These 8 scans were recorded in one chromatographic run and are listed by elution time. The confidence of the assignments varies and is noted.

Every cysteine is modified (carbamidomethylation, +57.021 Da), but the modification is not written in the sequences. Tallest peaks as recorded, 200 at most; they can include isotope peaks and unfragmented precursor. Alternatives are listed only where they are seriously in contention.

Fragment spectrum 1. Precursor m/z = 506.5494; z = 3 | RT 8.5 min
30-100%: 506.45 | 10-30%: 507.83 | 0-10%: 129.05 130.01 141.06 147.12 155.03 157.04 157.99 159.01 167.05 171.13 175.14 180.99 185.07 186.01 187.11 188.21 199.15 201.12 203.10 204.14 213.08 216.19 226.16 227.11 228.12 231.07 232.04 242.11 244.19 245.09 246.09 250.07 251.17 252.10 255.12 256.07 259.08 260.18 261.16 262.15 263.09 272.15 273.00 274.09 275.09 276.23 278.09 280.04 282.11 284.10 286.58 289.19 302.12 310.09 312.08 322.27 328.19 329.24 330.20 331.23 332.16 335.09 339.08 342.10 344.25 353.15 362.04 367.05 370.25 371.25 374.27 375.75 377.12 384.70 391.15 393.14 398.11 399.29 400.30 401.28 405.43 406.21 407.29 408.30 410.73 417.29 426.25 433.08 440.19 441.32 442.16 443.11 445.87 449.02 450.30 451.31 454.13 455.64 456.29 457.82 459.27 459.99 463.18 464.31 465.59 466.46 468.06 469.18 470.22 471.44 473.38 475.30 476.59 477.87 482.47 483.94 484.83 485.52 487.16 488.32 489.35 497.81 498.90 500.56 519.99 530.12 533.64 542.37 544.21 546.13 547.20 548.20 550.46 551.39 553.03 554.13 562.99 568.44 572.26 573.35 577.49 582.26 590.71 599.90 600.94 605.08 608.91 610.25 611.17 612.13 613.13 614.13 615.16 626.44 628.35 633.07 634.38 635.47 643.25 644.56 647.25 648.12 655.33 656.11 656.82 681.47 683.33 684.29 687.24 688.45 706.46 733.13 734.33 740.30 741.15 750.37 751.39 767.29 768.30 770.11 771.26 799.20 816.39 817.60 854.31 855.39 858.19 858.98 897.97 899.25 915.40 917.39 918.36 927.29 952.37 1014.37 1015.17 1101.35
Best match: DDADSPTEDGDKPR
Estimated confidence: very strong
What each peak is: 175.14 y1, 203.10 a2, 231.07 b2, 255.12 y2-NH3, 272.15 y2, 274.09 a3, 302.12 b3, 400.30 y3, 401.28 y3 isotope, 407.29 b8-H2O++, 459.27 y8++, 551.39 y10++, 572.26 y5, 573.35 y5 isotope, 608.91 y11++, 644.56 y12++, 687.24 y6, 816.39 y7, 917.39 y8, 918.36 y8 isotope

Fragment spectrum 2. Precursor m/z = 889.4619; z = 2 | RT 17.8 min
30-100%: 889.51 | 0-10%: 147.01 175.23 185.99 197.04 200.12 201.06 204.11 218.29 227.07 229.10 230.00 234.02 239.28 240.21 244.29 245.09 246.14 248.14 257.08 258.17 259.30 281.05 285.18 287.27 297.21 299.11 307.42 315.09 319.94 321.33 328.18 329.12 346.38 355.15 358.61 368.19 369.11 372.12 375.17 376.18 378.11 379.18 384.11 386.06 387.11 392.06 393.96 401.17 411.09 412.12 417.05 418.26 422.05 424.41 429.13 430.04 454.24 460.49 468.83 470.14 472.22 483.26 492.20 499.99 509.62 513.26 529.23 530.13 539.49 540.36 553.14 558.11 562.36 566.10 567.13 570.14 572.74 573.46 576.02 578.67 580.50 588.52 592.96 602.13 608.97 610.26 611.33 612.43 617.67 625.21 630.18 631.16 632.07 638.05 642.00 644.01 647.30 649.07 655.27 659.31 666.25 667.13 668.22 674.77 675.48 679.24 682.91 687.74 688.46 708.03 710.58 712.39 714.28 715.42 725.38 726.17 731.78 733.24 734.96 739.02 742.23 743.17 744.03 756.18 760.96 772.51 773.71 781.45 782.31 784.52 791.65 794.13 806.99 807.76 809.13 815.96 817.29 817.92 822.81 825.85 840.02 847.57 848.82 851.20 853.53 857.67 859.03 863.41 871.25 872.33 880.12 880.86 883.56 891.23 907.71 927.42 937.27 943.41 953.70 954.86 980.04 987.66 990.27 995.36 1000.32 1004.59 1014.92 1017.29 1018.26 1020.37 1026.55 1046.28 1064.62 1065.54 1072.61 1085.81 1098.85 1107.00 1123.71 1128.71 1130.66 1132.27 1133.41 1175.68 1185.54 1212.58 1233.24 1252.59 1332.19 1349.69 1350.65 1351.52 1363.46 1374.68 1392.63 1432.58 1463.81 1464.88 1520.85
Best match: GSLGNPEPVGRPAAEQAK
Estimated confidence: very strong
What each peak is: 147.01 y1, 200.12 y2-H2O, 201.06 y2-NH3, 218.29 y2, 230.00 a3, 287.27 a4, 297.21 b4-H2O, 315.09 b4, 328.18 y3-H2O, 401.17 a5, 411.09 b5-H2O, 412.12 b5-NH3, 429.13 b5, 562.36 y11++, 655.27 b7, 675.48 y13++, 714.28 y7, 715.42 y7 isotope, 817.92 y16++, 927.42 y9, 1026.55 y10, 1064.62 b11, 1065.54 b11 isotope, 1123.71 y11, 1252.59 y12, 1349.69 y13, 1350.65 y13 isotope, 1432.58 b15, 1463.81 y14, 1520.85 y15

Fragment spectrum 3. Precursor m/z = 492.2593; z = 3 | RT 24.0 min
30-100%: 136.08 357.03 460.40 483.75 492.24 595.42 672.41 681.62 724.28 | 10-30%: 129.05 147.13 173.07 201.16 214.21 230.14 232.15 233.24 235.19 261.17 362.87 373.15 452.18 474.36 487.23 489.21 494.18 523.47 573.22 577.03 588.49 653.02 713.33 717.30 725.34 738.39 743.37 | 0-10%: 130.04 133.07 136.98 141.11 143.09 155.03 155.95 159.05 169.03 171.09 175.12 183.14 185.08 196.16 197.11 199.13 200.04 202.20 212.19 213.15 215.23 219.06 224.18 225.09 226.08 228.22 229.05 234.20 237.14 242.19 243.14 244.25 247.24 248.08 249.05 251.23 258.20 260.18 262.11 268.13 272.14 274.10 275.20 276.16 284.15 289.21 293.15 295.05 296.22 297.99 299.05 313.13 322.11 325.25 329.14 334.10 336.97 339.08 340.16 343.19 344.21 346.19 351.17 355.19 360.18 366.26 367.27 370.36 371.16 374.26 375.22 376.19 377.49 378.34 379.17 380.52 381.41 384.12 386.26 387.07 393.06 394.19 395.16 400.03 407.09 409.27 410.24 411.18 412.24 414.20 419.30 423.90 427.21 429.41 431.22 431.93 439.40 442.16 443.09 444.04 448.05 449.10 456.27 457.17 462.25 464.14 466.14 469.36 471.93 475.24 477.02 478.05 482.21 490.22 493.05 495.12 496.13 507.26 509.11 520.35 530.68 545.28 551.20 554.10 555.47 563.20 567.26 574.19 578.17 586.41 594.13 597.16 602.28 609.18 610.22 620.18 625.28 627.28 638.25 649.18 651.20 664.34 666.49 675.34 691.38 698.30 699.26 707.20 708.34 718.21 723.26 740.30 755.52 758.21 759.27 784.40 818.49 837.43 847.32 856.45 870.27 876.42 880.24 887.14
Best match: IGDGSPSHPPILER
Estimated confidence: very strong
What each peak is: 143.09 a2, 171.09 b2, 175.12 y1, 343.19 b4, 523.47 y9++, 595.42 y11++, 627.28 y5, 653.02 y12++, 681.62 y13++, 724.28 y6, 725.34 y6 isotope

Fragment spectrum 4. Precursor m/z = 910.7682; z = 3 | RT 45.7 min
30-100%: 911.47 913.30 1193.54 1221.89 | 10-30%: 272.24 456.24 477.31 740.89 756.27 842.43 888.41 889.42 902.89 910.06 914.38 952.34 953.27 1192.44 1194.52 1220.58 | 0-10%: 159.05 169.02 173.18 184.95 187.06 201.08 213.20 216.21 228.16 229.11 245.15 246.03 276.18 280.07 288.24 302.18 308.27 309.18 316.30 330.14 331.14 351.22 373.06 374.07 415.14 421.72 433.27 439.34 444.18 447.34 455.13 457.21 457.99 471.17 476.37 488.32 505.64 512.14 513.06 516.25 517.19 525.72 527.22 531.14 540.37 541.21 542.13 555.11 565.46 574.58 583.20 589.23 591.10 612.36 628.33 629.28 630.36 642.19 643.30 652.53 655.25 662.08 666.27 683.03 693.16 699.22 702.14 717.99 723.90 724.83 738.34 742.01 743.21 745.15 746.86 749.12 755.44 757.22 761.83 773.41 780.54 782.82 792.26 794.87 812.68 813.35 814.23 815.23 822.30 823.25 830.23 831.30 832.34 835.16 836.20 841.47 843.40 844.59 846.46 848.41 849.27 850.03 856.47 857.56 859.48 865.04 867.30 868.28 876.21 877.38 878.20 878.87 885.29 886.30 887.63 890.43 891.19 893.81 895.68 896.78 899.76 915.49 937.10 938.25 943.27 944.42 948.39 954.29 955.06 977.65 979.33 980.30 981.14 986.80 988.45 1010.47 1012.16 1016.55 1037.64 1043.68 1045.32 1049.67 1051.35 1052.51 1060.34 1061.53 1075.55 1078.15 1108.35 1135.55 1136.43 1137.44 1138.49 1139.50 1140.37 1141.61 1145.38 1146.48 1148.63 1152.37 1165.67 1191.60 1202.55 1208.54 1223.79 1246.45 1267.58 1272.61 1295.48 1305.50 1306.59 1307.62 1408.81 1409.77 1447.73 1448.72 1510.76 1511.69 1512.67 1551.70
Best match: ARDAAEEVAPPLPM(ox)GASVPSIDSM(ox)MR
Estimated confidence: weak
Other contenders: ARDAAEEVAPPLPM(ox)GASVPSIDSMM(ox)R, very weak
The doubt is over which residue is modified.
What each peak is (top candidate): 228.16 b2, 540.37 y4, 655.25 y5, 723.90 b14-H2O++, 743.21 b7, 756.27 y14++, 842.43 b8, 913.30 b9, 952.34 y8, 1010.47 b10, 1051.35 y9, 1138.49 y10, 1192.44 y11-NH3 or a12, 1202.55 b12-H2O, 1220.58 b12, 1510.76 y14

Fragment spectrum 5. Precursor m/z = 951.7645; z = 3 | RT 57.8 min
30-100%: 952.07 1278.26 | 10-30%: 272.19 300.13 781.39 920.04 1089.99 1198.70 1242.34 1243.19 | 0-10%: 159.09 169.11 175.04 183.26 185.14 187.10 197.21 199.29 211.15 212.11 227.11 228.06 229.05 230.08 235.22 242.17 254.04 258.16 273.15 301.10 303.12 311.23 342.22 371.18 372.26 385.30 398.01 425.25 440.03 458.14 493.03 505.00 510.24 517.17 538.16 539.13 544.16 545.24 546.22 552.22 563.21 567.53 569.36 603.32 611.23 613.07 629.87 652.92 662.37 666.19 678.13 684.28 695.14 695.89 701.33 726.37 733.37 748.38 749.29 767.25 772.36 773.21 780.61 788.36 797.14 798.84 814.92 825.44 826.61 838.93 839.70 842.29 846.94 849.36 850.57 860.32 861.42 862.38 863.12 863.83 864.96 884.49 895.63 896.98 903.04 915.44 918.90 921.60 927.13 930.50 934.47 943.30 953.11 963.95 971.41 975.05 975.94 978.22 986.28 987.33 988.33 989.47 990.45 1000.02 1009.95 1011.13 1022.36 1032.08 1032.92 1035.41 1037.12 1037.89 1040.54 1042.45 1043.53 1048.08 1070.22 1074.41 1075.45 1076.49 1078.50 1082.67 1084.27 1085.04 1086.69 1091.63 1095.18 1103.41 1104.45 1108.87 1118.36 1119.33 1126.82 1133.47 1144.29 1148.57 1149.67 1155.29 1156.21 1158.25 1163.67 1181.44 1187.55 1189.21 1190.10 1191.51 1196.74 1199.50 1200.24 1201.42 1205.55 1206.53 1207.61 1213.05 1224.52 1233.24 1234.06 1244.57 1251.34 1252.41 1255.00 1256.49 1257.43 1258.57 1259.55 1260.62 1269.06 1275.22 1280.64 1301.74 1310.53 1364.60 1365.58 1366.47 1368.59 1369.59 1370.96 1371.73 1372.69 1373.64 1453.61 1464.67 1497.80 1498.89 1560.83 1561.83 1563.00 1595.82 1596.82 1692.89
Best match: IWASSMDLLCTADRDFSSGETATYR
Estimated confidence: very strong
What each peak is: 159.09 imm W, 175.04 y1, 272.19 a2, 300.13 b2, 371.18 b3, 458.14 b4, 611.23 y5, 838.93 y15++, 884.49 y8, 918.90 y16++, 971.41 y9, 1032.08 y18++, 1155.29 y20++, 1198.70 y21++, 1242.34 y22++, 1258.57 b23++

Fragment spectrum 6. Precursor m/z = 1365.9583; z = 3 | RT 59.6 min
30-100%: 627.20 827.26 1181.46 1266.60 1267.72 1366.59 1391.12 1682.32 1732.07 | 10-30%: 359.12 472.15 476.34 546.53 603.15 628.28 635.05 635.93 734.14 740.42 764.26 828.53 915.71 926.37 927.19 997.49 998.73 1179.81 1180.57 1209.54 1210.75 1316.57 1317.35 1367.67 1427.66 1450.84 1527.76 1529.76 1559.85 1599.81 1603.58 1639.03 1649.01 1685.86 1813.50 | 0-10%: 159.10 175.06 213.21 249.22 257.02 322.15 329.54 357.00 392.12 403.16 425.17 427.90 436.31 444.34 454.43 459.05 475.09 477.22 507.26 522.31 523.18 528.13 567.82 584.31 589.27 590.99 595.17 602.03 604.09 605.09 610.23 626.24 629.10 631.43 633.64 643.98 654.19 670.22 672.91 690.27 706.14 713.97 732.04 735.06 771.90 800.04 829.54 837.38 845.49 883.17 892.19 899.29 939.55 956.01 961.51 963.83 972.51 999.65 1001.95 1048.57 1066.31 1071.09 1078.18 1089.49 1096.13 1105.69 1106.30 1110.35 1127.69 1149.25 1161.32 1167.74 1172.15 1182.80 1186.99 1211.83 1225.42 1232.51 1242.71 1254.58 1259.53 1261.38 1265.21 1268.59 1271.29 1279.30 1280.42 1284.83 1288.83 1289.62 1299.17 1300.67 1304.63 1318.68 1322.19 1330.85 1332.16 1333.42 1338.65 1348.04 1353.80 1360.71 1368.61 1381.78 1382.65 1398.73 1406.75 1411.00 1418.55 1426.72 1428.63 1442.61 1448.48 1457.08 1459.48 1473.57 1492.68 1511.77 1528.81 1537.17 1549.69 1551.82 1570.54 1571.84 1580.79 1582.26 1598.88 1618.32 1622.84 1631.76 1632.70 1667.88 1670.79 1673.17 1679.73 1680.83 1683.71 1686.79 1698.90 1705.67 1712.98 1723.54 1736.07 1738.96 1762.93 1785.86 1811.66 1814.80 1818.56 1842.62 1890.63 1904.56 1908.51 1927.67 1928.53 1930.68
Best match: GDADLYVSASSLHPSFDDYELQSATCGPDAVSIPAHFR
Estimated confidence: very strong
What each peak is: 175.06 y1, 322.15 y2, 359.12 b4, 472.15 b5, 627.20 y5, 628.28 y5 isotope, 635.05 b6, 734.14 b7, 735.06 b7 isotope, 740.42 y6, 764.26 y14++, 827.26 y7, 926.37 y8, 927.19 y8 isotope, 963.83 y18++, 997.49 y9, 1066.31 b11, 1209.54 y11, 1266.60 y12, 1289.62 y23-H2O++, 1316.57 b13, 1381.78 y25-H2O++, 1391.12 y25++, 1426.72 y13, 1527.76 y14, 1528.81 y14 isotope, 1685.86 y16, 1686.79 y16 isotope

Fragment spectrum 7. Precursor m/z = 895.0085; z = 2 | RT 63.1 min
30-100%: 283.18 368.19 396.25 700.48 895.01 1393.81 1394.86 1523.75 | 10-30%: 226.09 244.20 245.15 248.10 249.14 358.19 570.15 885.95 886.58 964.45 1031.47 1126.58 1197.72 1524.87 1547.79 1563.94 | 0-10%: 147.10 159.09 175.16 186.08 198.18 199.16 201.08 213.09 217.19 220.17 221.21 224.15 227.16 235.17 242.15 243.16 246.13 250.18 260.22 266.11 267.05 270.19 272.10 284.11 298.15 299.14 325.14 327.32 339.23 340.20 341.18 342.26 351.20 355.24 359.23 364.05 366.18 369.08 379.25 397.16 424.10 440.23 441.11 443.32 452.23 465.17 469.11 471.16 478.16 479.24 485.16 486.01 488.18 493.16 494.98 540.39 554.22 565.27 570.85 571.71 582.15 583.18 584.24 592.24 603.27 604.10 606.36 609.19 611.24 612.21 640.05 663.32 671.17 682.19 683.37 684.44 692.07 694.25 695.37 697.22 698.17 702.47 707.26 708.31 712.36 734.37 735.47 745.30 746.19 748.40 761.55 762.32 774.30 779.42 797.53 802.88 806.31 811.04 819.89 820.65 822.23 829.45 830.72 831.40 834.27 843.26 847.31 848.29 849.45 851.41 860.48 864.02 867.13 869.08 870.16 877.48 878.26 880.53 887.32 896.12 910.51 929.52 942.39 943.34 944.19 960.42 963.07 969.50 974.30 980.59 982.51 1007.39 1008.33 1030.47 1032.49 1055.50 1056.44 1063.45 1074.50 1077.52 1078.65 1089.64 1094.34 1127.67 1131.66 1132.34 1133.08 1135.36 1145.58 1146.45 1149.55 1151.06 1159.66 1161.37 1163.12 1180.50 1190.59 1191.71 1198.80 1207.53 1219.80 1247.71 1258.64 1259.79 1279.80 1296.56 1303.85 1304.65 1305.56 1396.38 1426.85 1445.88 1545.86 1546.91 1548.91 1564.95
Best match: KIPFIILSEEFIDPK
Estimated confidence: strong
Other contenders: PQGIPVAALLEPDEVLK, very weak
More than one sequence is compatible with the scan.
What each peak is (top candidate): 147.10 y1, 224.15 b2-H2O, 226.09 y2-H2O, 242.15 b2, 244.20 y2, 339.23 b3, 712.36 b6, 748.40 y6, 877.48 y7, 885.95 parent-H2O++, 964.45 y8, 1077.52 y9, 1078.65 y9 isotope, 1190.59 y10, 1191.71 y10 isotope, 1545.86 b13, 1546.91 b13 isotope, 1547.79 y13, 1548.91 y13 isotope

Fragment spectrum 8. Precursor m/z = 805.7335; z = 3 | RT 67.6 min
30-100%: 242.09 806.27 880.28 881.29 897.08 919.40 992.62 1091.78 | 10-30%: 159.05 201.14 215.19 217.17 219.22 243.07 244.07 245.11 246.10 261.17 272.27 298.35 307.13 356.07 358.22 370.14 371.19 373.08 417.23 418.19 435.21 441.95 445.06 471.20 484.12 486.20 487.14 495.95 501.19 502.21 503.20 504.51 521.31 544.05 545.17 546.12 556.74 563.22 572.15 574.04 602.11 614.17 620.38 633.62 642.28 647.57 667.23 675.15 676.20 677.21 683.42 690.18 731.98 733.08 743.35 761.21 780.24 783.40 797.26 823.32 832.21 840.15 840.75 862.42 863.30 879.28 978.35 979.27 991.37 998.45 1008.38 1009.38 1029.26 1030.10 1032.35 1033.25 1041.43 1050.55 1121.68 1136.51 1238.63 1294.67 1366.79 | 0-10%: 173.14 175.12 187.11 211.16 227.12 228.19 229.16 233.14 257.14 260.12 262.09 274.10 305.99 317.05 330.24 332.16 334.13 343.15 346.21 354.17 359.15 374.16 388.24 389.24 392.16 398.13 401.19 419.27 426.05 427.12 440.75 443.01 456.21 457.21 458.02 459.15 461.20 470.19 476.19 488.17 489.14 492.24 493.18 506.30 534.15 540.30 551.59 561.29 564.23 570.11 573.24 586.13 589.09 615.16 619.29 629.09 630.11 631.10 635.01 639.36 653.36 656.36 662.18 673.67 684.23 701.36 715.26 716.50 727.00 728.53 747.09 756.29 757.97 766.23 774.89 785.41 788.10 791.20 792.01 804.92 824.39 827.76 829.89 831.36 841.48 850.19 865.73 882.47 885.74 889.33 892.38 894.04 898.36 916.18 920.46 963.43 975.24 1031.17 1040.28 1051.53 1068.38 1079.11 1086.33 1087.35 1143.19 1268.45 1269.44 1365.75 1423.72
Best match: LQQMLFSDSPFLQGFLQQCK
Estimated confidence: very strong
What each peak is: 242.09 b2, 307.13 y2, 370.14 b3, 435.21 y3, 501.19 b4, 563.22 y4, 564.23 y4 isotope, 614.17 b5, 615.16 b5 isotope, 635.01 y10++, 676.20 y5, 683.42 y11++, 727.00 y12++, 743.35 b6-H2O, 761.21 b6, 823.32 y6, 880.28 y7, 881.29 y7 isotope, 963.43 b8, 1008.38 y8, 1050.55 b9, 1051.53 b9 isotope, 1268.45 y10, 1294.67 b11, 1365.75 y11

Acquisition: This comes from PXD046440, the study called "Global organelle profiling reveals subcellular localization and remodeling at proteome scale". Species listed for the study: Homo sapiens and Human coronavirus OC43. Experimental condition: strain: HEK293; material: cells. Digestion of the proteins employed trypsin. Acquisition details: instrument Orbitrap Fusion Lumos, fragmentation HCD. Fragments were measured at unit resolution, so match them within 0.5 m/z.